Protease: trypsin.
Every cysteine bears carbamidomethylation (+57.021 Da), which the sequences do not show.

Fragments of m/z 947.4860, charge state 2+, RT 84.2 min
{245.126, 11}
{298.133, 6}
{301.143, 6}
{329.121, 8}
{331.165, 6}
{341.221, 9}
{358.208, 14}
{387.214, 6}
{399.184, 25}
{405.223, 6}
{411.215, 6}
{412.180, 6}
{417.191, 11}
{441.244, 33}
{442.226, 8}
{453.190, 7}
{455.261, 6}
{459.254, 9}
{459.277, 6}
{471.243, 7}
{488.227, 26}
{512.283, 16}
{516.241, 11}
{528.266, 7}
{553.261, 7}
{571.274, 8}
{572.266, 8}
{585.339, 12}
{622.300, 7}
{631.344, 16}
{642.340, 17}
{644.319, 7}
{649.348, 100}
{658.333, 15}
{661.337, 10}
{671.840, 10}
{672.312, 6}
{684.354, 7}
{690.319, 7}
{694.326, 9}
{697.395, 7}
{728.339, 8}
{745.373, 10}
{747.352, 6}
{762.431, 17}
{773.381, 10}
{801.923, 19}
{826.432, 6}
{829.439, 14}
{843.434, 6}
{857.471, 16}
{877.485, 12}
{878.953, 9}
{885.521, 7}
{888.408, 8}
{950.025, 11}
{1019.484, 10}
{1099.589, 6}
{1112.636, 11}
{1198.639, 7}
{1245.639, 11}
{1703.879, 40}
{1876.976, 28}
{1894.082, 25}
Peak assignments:
405.223 y4
649.348 y6 +PF
762.431 y7 +L
417.191 b4
488.227 b5 +A
690.319 b7 +TT
1245.639 b12
1703.879 b16
387.214 y4-18
631.344 y6-18
399.184 b4-18
571.274 b6-18
672.312 b7-18
773.381 b8-18
888.408 b9-17
358.208 internal LPF
459.254 internal PFIT
Peptide: ELSSATTTNINLPFITAT
ID confidence: high, 90%
Close rivals: none
Modified residues: none | Formula: C83H136N20O30 | Calculated monoisotopic mass: 1892.9731 Da | Cleavages seen: 7 of 17 | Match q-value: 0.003 | Neutral mass: 1892.957 Da | Residues the ladder does not order: E1-S4, T8-N11, P13-F14, I15-T16, A17-T18